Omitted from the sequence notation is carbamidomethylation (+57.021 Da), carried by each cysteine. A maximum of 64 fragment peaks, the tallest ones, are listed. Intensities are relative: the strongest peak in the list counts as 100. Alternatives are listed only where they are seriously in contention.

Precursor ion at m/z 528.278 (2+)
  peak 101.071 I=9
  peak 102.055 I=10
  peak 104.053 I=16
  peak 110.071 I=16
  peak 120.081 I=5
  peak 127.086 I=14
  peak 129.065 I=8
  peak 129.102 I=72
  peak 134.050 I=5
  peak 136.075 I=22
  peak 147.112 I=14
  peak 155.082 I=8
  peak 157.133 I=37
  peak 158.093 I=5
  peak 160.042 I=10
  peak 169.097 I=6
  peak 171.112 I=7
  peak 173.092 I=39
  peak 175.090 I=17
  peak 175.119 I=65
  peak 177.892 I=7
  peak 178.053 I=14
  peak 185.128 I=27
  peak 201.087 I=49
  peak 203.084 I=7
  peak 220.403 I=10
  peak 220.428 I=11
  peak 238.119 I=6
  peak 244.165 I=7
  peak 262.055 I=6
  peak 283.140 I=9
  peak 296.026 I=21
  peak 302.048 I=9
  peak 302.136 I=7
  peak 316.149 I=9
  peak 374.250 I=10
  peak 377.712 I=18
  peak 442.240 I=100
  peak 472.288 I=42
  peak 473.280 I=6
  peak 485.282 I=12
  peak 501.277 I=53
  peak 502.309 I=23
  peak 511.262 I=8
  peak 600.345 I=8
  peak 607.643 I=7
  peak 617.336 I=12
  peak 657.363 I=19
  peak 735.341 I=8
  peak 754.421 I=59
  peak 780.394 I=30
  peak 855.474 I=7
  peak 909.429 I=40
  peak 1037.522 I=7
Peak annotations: {"175.119": "y1+", "472.288": "y4+", "600.345": "y5+", "657.363": "y6+", "754.421": "y7+", "377.712": "y7++", "855.474": "y8+", "201.087": "b2+", "302.136": "b3+", "158.093": "y1-NH3+", "173.092": "a2+", "283.140": "int(PGQ)", "101.071": "imm Q", "102.055": "imm E"}
Suggested sequence: AETPGQPLSR [confident, 99%]
Modifications: none; Explained intensity: 33%

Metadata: The protein sample was treated with trypsin for digestion. What were the spectra measured on? Orbitrap Fusion. Fragment peaks have been charge-reduced to 1+ wherever their charge could be determined.